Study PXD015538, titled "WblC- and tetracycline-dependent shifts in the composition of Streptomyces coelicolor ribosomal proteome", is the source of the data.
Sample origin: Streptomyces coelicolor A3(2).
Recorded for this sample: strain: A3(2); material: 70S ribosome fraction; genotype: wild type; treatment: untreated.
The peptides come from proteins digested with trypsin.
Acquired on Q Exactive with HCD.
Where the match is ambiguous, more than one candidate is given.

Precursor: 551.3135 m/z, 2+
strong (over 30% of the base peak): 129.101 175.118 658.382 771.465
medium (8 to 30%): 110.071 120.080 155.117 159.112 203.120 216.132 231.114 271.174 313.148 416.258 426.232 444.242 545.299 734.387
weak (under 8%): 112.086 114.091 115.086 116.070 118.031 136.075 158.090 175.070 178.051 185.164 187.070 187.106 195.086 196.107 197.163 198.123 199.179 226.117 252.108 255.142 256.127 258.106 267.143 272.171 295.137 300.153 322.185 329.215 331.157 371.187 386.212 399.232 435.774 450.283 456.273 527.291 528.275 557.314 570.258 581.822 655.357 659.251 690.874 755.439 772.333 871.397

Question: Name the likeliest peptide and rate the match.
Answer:
1) DSKLIEGAIR (near certain, 99%)

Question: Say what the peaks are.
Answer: 175.118 [y1]; 416.258 [y4]; 545.299 [y5]; 658.382 [y6]; 771.465 [y7]; 450.283 [y8^2+]; 331.157 [b3]; 444.242 [b4]; 158.090 [y1-NH3]; 271.174 [y2-NH3]; 399.232 [y4-NH3]; 527.291 [y5-H2O]; 528.275 [y5-NH3]; 313.148 [b3-H2O]; 426.232 [b4-H2O]; 175.070 [a2]; 187.070 [internal EG]; 198.123 [internal SK-H2O]; 216.132 [internal SK]; 258.106 [internal EGA]; 300.153 [internal IEG]; 329.215 [internal SKL]; 371.187 [internal IEGA]; 112.086 [immonium R-NH3]

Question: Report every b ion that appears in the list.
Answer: b3 and b4.

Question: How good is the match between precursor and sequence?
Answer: Error in ppm: -5.9 (calculated m/z 551.3168).

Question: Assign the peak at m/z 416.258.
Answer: The identity of the m/z 416.258 peak is y4: the last 4 residues (GAIR), charge 1+.